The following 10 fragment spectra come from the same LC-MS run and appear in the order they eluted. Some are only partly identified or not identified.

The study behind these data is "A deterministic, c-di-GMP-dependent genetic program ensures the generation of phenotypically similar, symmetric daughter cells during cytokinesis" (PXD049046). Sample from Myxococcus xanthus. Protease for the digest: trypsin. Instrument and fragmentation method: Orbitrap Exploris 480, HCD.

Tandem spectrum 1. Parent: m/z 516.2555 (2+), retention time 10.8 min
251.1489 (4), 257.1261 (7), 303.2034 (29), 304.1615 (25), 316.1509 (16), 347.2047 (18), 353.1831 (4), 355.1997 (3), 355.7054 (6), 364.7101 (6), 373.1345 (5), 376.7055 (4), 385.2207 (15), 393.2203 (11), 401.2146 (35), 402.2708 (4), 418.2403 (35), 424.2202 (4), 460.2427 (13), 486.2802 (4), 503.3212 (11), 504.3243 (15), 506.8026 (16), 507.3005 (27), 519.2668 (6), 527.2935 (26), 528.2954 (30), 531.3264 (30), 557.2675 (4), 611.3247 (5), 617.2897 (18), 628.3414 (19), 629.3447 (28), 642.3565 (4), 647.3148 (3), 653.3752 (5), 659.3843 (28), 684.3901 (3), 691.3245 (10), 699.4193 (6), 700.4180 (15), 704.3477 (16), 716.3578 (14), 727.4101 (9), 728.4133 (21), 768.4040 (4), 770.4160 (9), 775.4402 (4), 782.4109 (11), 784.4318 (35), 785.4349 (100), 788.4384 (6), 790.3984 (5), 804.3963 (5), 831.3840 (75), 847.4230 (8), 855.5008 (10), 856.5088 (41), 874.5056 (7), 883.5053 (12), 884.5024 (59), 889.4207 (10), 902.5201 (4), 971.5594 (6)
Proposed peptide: no reliable match
Some peaks fit a peptide that may have been co-isolated: RVVGDTVGVK (2+, m/z 515.31): 303.20: y(3), 402.27: y(4), 503.32: y(5), 527.29: b(5), 628.34: b(6), 727.41: b(7), 784.43: b(8), 883.51: b(9)

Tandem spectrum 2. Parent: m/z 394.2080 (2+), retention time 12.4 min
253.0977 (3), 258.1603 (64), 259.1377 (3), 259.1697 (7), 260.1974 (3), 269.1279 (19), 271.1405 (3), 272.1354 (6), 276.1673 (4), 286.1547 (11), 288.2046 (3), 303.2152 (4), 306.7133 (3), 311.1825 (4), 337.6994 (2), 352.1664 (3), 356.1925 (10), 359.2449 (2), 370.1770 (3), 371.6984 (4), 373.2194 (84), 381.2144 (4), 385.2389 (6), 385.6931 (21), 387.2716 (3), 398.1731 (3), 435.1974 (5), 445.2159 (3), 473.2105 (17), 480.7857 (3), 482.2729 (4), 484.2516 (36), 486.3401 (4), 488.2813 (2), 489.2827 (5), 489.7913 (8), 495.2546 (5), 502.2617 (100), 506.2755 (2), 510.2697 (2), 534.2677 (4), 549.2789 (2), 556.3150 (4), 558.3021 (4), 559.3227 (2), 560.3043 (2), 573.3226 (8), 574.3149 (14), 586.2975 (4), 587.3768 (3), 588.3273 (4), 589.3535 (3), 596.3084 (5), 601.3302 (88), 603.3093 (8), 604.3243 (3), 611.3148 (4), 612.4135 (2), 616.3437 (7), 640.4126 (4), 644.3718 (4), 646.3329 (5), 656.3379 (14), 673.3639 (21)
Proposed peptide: NNAALER (0.35) / other (0.65)
Identified fragments: 272.14: a(3), 286.15: y(2)-H2O, 385.69: parent-NH3++, 484.25: b(5), 488.28: y(4), 559.32: y(5), 656.34: y(6)-NH3, 673.36: y(6)
Probably co-isolated: RDYVPMDKR (3+, m/z 393.87): 303.22: y(2), 435.20: b(3), 534.27: b(4), 549.28: y(4), 646.33: y(5)

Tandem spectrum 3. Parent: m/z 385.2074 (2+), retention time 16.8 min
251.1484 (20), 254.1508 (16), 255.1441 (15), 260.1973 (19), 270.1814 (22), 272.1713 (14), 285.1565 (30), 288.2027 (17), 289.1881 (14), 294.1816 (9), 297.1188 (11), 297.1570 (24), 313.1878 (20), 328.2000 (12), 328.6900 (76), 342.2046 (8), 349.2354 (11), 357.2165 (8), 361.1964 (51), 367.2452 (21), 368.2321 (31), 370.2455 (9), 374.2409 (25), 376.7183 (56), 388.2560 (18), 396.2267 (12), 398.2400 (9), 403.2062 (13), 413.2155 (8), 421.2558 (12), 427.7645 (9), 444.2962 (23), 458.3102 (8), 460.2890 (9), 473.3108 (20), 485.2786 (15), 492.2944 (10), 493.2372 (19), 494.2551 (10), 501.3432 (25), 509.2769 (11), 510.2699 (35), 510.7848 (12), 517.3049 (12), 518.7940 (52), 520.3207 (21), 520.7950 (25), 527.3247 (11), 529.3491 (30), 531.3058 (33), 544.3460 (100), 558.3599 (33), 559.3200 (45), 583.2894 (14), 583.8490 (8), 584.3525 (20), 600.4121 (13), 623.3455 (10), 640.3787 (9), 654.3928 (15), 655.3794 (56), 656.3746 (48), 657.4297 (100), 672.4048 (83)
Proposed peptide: unassigned

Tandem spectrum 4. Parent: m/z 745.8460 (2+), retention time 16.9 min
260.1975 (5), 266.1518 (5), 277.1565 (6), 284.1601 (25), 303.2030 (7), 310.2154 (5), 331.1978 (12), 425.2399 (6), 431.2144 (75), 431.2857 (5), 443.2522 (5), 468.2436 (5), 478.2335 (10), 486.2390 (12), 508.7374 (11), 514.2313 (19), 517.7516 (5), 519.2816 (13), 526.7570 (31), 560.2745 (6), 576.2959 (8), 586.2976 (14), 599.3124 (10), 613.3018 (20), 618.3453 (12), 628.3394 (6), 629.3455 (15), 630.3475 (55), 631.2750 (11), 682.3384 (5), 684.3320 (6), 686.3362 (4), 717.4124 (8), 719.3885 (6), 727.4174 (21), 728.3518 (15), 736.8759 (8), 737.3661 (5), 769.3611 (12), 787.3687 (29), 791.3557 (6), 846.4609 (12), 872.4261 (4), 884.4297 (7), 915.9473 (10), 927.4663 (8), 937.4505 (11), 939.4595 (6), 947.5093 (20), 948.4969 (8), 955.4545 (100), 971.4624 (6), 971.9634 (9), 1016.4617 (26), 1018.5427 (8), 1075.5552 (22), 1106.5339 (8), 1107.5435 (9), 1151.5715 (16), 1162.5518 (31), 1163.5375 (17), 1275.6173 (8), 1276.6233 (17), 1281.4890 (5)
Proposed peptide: EPTFPQSEVDDAR (0.40) / other (0.60)
Identified fragments: 508.74: y(9)++, 769.36: b(7)-H2O, 787.37: b(7), 791.36: y(7), 1016.46: y(9), 1163.54: y(10)

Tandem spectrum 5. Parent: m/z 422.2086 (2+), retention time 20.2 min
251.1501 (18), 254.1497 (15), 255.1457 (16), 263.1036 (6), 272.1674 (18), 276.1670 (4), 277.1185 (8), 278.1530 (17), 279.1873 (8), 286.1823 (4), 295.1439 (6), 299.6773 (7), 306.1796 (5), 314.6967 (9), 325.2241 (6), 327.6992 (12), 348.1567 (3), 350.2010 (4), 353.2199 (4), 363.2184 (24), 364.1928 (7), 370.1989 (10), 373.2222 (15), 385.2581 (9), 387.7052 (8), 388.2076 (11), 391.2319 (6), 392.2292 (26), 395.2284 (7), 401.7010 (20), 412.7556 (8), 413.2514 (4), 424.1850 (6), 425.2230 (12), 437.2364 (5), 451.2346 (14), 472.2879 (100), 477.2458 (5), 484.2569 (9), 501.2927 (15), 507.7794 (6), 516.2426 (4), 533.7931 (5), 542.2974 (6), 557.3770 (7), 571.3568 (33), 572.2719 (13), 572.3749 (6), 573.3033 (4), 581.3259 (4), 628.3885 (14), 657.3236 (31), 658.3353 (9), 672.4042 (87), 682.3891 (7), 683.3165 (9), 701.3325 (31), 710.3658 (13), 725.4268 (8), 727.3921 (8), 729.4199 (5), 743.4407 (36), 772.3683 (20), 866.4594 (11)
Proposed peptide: AAEFFMK (0.75) / other (0.25)
Identified fragments: 278.15: y(2), 425.22: y(3), 683.32: y(5)-H2O, 701.33: y(5), 772.37: y(6)

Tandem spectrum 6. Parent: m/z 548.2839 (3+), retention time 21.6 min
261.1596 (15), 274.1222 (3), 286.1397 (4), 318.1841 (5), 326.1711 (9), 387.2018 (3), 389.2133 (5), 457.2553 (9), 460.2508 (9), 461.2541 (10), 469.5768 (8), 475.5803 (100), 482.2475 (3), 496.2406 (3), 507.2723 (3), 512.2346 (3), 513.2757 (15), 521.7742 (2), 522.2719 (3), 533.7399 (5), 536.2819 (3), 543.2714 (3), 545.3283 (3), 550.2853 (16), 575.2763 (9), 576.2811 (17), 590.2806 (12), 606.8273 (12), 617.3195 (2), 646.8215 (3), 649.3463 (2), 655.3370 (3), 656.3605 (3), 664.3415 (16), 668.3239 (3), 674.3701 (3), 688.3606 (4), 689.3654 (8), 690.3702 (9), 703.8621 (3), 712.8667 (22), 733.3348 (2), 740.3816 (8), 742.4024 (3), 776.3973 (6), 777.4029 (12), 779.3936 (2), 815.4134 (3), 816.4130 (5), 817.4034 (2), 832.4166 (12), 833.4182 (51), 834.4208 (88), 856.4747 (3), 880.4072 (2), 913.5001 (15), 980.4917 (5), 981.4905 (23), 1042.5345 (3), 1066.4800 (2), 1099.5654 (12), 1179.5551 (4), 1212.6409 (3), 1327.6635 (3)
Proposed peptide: unknown
Some peaks fit a peptide that may have been co-isolated: LFGSIDAVDR (2+, m/z 546.79): 261.16: b(2), 318.18: b(3), 389.21: y(3), 460.25: y(4), 575.28: y(5), 688.36: y(6), 832.42: y(8)

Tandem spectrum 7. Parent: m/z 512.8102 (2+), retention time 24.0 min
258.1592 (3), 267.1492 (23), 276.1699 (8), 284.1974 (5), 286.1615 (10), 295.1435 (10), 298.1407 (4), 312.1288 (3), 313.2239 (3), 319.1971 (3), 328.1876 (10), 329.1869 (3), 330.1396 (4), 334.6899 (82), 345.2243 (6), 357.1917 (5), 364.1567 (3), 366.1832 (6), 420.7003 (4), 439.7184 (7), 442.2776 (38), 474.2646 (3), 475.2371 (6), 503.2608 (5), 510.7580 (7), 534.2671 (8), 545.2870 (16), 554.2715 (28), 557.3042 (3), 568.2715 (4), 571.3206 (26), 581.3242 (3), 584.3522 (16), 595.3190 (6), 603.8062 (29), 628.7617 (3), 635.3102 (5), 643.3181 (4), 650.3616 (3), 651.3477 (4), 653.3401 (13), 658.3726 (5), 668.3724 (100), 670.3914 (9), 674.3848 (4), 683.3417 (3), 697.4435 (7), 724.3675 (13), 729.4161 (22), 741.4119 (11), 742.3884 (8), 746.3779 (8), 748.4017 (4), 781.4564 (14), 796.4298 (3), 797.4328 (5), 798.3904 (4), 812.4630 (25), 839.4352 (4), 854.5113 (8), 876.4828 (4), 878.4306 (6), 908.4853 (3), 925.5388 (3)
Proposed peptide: AVLALDPGLR (0.85) / VLDLAAPIGR (0.10)
More than one sequence is compatible with the scan.
Theoretical neutral mass: 1023.6077 Da
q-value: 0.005
Identified fragments under the best match: 284.20: b(3), 345.22: y(3), 442.28: y(4), 557.30: y(5), 670.39: y(6), 854.51: y(8)
Probably co-isolated: GWLPPEGLR (2+, m/z 512.78): 357.19: b(3), 474.26: y(4), 571.32: y(5), 668.37: y(6), 781.46: y(7)

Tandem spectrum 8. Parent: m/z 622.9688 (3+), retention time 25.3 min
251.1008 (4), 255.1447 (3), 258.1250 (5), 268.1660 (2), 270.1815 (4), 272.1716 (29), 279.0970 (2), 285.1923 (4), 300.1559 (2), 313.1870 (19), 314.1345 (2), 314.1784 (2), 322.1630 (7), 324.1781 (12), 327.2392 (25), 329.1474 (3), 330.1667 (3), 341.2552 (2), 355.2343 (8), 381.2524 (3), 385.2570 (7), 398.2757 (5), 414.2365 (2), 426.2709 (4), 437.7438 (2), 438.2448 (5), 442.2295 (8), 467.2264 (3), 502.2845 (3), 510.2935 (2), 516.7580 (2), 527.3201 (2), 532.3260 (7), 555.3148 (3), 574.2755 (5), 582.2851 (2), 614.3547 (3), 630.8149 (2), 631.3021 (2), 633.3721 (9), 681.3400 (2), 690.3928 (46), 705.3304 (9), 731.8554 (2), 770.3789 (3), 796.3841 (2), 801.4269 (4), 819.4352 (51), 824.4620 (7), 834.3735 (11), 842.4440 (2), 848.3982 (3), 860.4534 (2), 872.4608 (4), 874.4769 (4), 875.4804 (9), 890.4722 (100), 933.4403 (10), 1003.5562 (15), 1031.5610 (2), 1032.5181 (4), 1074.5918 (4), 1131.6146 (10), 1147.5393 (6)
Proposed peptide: unidentified

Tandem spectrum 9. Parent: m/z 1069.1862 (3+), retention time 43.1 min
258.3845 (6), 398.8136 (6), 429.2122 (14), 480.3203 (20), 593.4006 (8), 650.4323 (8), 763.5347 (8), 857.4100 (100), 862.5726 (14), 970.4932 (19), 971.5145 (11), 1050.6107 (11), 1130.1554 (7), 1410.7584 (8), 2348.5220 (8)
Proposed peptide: unknown

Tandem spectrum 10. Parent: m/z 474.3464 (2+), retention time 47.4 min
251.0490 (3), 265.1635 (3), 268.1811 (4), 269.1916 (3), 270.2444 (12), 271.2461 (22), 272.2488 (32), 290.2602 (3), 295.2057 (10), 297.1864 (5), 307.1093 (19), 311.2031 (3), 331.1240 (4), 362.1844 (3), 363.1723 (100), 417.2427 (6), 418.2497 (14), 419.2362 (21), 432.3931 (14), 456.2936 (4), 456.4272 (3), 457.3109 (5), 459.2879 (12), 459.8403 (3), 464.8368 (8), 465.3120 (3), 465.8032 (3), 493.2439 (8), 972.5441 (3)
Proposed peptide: not identified